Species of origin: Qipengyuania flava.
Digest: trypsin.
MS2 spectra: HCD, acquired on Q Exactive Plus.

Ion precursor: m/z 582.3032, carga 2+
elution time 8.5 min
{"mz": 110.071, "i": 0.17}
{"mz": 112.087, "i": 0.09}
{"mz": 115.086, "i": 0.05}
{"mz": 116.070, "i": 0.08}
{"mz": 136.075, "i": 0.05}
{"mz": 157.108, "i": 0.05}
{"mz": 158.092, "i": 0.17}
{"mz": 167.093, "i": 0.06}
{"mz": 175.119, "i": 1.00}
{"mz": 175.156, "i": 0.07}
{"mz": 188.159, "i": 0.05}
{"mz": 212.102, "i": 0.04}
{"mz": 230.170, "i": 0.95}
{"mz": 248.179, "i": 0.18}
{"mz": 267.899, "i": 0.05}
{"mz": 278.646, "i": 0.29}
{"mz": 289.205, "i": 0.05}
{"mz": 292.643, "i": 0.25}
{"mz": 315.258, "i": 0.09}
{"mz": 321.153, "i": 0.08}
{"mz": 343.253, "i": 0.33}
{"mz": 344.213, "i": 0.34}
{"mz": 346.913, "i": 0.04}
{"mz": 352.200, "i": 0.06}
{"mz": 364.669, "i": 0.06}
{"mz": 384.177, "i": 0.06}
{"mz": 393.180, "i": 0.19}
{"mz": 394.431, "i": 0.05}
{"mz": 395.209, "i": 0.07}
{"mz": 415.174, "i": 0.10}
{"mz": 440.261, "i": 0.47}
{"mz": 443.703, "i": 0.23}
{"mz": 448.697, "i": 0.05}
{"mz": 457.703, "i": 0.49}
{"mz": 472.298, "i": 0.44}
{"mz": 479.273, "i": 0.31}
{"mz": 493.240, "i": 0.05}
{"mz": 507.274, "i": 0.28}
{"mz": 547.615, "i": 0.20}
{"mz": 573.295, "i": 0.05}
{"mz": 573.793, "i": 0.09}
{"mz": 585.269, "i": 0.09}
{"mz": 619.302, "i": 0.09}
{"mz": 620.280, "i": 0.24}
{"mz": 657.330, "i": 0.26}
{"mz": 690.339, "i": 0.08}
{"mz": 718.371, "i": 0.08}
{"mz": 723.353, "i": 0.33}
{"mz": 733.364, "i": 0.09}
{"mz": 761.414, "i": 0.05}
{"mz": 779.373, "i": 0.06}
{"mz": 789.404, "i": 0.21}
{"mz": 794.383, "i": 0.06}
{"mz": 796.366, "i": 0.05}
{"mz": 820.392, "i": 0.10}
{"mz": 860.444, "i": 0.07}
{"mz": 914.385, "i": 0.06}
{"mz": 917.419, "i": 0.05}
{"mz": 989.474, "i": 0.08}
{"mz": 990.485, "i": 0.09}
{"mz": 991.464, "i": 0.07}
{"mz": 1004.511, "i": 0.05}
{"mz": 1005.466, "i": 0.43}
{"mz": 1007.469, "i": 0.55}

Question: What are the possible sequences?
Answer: [+229.1629]-NYPNAAER
Estimated confidence: almost certain, 99%

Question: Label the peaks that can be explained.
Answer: y1+ 175.119 | cleaved tag 230.170 | b1+ 344.213 | b2+ 507.274 | y6+ 657.330 | b5+ 789.404 | y1-NH3+ 158.092 | y7+ 820.392 | b7+ isotope 990.485 | prec-NH3++ 573.793 | imm R-NH3 112.087 | b4+ 718.371 | b7+ 989.474 | b6+ 860.444 | a5+ 761.414 | prec-H2O++ 573.295 | y1-H2O+ 157.108 | imm Y 136.075

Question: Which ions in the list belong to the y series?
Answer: y1, y6 and y7.

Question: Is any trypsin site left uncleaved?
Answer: Missed cleavages: none.

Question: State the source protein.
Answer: Uncharacterized protein (D0Y83_01360, A0A5P6N7U6), residues 40 to 47.